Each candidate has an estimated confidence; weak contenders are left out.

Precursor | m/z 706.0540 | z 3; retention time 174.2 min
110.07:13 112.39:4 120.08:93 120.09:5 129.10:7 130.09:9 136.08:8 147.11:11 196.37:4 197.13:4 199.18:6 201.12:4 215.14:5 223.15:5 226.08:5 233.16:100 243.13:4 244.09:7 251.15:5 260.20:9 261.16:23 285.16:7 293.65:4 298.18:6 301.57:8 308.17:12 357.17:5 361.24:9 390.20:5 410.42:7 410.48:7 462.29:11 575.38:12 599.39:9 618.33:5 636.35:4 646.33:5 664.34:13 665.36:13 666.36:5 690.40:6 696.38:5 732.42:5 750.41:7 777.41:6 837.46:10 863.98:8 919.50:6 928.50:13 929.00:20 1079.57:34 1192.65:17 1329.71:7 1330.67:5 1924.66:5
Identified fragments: no ion series assigned
Candidate peptides: no reliable match

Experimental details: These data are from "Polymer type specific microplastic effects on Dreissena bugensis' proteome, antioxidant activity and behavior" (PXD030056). Source species: Dreissena rostriformis bugensis. Conditions of this sample: material: digestive gland. Protein digestion was performed with trypsin. Data were collected on Q Exactive HF-X.